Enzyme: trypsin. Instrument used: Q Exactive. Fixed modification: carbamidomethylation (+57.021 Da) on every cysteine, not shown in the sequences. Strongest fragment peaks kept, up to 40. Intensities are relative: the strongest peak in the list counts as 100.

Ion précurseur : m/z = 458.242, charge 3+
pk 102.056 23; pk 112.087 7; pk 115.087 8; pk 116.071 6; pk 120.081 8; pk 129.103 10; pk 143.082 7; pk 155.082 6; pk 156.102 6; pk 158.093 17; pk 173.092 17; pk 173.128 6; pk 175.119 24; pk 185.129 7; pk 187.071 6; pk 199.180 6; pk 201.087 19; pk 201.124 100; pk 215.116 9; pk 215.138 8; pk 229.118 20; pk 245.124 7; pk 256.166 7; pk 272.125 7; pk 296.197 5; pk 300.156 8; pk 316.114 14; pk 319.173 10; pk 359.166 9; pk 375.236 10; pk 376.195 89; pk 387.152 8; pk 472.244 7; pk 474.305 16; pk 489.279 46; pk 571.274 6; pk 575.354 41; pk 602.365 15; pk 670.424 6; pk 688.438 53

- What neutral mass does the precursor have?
  Multiplying (m/z − 1.00728) by 3 gives a neutral mass of 1371.704 Da.

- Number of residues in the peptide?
  Residue count: 14.

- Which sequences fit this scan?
  AEDALAAELLGSGR
Probability: 99%
Other possibilities: none in contention

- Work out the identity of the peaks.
  175.119  y1
319.173  y3
376.195  y4
489.279  y5
602.365  y6
201.087  b2
316.114  b3
387.152  b4
571.274  b6
158.093  y1-NH3
215.116  y2-NH3
359.166  y4-NH3
173.092  a2
115.087  int AA-CO
143.082  int AA
185.129  int AL
187.071  int DA
256.166  int ALA
272.125  int AAE
300.156  int DAL
102.056  immonium E
112.087  immonium R-NH3
Likely co-fragmented peptide: DILTVLSR, 2+, precursor 458.78. Ions: b2 229.118, y3 375.236, y4 474.305, y5 575.354, y6 688.438